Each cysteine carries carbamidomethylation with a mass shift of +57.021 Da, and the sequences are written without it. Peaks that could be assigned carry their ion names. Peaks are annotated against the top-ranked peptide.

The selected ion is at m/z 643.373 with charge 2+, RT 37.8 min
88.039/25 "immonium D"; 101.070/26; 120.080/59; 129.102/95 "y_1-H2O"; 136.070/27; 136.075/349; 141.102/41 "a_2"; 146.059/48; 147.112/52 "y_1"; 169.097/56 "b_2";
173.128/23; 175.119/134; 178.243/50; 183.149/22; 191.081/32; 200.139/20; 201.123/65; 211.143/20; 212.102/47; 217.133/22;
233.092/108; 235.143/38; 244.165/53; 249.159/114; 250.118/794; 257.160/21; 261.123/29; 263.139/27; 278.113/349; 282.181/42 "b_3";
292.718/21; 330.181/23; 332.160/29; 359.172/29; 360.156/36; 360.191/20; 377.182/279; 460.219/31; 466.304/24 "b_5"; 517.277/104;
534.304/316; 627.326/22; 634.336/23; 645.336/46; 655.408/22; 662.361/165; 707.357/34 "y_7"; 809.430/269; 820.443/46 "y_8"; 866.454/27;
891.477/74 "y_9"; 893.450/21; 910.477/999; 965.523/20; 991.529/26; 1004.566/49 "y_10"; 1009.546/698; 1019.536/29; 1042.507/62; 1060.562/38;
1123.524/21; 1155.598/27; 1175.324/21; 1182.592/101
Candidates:
1) APIIALTATATDK (confidence 90%)
PTMs: none | Elemental formula: C57H100N14O19 | Backbone bonds with an ion: 6 of 12 | Residues whose order the peaks leave open: A1-P2, T7-D12

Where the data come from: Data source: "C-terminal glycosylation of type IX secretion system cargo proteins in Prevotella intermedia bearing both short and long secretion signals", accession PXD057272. Source organism: Prevotella intermedia ATCC 25611 = DSM 20706. Cleavage enzyme: trypsin. Run on Orbitrap Fusion Lumos.